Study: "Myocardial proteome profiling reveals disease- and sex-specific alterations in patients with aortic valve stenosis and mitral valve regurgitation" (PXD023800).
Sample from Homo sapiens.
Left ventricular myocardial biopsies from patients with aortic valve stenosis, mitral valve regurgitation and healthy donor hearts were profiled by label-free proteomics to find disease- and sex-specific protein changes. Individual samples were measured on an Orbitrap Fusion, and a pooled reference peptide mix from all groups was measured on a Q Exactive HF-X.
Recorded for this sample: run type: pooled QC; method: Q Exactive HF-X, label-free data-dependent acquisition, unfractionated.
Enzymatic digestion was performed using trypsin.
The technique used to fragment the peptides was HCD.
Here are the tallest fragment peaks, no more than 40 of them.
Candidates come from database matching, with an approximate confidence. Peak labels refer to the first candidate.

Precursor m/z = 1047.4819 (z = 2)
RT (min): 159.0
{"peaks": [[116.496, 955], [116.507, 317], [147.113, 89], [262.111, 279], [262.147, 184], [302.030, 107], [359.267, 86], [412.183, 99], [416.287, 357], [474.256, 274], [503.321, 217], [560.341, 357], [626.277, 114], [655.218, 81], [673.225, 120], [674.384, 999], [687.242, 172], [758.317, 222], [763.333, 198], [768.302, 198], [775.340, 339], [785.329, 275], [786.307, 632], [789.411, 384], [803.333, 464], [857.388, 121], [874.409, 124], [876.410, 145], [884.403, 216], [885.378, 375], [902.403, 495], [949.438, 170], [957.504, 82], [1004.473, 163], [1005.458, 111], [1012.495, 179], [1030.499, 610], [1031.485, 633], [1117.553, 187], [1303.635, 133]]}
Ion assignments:
147.113 → y1 +K
474.256 → y4 +PTE
763.333 → y6 +C[Carbamidomethyl]E
876.410 → y7 +I
1004.473 → y8 +Q
1117.553 → y9 +L
1303.635 → y10 +W
First choice: IGGSEEM[Oxidation]AWLQIC[Carbamidomethyl]EPTEK
How sure: 90%
Precursor mass error: +2.2 ppm
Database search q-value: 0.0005
Protein match: Myomesin-2 (MYOM2, P54296)
Location: 1279-1296
Organism: Homo sapiens
Observed mass: 2092.949 Da